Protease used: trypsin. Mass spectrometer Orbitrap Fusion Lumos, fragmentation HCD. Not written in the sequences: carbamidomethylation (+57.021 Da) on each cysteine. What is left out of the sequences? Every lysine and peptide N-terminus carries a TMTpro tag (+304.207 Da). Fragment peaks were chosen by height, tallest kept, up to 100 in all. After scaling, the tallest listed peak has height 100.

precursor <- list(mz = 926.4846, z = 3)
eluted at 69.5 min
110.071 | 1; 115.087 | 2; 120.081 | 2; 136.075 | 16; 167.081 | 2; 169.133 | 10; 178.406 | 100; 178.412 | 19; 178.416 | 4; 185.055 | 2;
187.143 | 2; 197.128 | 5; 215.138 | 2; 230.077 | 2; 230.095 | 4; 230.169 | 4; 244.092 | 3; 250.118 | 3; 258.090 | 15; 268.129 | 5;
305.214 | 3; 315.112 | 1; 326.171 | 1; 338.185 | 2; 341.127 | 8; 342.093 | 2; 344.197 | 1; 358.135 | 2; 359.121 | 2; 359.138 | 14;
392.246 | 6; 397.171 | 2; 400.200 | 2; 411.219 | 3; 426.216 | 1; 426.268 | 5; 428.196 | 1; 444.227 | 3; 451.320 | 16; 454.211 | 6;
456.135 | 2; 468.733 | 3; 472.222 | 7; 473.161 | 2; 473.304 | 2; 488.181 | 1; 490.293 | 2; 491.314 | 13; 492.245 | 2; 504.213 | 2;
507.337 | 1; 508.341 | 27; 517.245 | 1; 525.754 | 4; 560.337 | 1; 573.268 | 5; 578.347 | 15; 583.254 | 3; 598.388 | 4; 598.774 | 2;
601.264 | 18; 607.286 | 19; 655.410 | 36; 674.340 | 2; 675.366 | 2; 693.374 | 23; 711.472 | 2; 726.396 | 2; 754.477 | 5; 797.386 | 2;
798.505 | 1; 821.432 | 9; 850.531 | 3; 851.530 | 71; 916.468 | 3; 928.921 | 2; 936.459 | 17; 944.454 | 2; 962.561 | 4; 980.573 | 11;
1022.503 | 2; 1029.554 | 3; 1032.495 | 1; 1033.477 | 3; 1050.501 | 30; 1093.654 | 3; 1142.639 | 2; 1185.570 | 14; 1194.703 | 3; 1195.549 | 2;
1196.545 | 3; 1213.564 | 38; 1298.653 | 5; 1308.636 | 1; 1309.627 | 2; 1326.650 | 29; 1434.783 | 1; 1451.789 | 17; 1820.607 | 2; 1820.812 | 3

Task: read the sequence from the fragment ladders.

The precursor ion at m/z 926.4846 carries charge 3+, so its neutral mass is 2776.432 Da.

y ions in order from the C-terminus, measured from water plus a proton (19.018):
y1 451.320: +432.302 = K(+304.21)
y2 508.341: +57.021 = G
y3 655.410: +147.069 = F
y4 754.477: +99.067 = V
y5 851.530: +97.053 = P
y6 980.573: +129.043 = E
y7 1093.654: +113.081 = L/I
y8 1194.703: +101.049 = T
y10 1451.789: +257.086 = a mass that would fit C(+57.02) + P, or E + Q
Delta mass, final y ion to intact peptide (MH+): 1325.65 = a gap that this step does not resolve

Starting from a proton (1.007), the b series reads from the N-terminus:
b1 392.246: +391.239 = S with the terminal +304.21
b2 491.314: +99.068 = V
b3 578.347: +87.033 = S
b4 693.374: +115.027 = D
b5 821.432: +128.058 = Q
b6 936.459: +115.027 = D
b7 1050.501: +114.042 = N
b8 1213.564: +163.063 = Y
b9 1326.650: +113.086 = L/I

That gives SVSDQDNYL[257.086 Da]TLEPVFGK; these steps do not settle the rest. L is written for L/I.

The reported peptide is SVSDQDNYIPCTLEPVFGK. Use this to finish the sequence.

The gap of 257.086 is PC[Carbamidomethyl], calculated 257.083.
Its calculated mass is 2776.424 Da, and the precursor gives 2776.432.

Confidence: firm
Annotation:
451.32 y1
508.34 y2
655.41 y3
754.48 y4
851.53 y5
426.27 y5++
980.57 y6
1093.65 y7
1194.70 y8
1451.79 y10
726.40 y10++
392.25 b1
491.31 b2
578.35 b3
693.37 b4
821.43 b5
936.46 b6
1050.50 b7
1213.56 b8
1326.65 b9
962.56 y6-H2O
473.30 b2-H2O
560.34 b3-H2O
675.37 b4-H2O
1032.50 b7-H2O
1033.48 b7-NH3
1195.55 b8-H2O
1196.55 b8-NH3
1308.64 b9-H2O
1309.63 b9-NH3
1022.50 a7
1185.57 a8
1298.65 a9
169.13 int. PV-CO
187.14 int. TL-CO
197.13 int. PV
215.14 int. TL
230.08 int. DN
230.10 int. PC-CO
244.09 int. DQ
258.09 int. PC
326.17 int. EPV
341.13 int. PCT-H2O
344.20 int. PVF
358.14 int. QDN
359.12 int. DQD
359.14 int. PCT
472.22 int. IPCT
473.16 int. DQDN
504.21 int. CTLE
601.26 int. PCTLE
120.08 imm F
136.08 imm Y
305.21 tag ion